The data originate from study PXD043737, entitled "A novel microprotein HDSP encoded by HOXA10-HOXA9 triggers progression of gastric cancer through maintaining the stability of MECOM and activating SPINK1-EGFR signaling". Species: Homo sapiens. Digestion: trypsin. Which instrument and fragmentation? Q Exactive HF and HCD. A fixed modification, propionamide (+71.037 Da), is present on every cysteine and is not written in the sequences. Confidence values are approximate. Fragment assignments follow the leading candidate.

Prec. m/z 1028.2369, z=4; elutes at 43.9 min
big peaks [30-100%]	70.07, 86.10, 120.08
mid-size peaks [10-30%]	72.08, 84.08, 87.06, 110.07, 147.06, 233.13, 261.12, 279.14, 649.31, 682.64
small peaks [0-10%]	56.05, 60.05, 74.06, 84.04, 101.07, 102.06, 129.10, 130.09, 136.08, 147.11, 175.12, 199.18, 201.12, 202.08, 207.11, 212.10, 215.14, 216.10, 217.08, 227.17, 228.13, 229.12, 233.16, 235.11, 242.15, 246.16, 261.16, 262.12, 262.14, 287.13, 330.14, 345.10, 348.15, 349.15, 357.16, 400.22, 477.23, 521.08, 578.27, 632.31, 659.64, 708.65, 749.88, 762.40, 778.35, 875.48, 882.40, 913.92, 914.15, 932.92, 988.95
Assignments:
ion	m/z
y(1) +K	147.11
y(1)++	74.06
y(2) +D	262.14
y(5) +GSA	477.23
y(6) +T	578.27
y(7) +A	649.31
y(8) +L	762.40
y(9) +I	875.48
y(14)++	749.88
b(2) +SN	202.08
b(17)++	882.40
b(19)++ +VN	988.95
b(19)+++	659.64
y(1)-H2O	129.10
y(1)-NH3	130.09
a(1)	60.05
int IL-CO	199.18
int LS	201.12
int SF-CO	207.11
int NP	212.10
int NT	216.10
int SE	217.08
int IL	227.17
int EV	229.12
int PY-CO	233.13
int FI-CO	233.16
int SF	235.11
int PY	261.12
int FI	261.16
int FN	262.12
int NNT	330.14
int PYS	348.15
int SFN	349.15
int SKPS	400.22
imm(P)	70.07
imm(V)	72.08
imm(E-H2O)	84.04
imm(K-NH3)	84.08
imm(L/I)	86.10
imm(N)	87.06
imm(E)	102.06
imm(H)	110.07
imm(F)	120.08
imm(Y)	136.08
Best match: SNNTSKPSHSVDAHTAEVNCLSFNPYSEFILATGSADK - 90%
Chemical formula: C176H269N49O63S; Calculated monoisotopic mass: 4108.9073 Da; Precursor mass error: +2.7 ppm; Bond coverage: 11 of 37; Precursor neutral mass: 4108.918 Da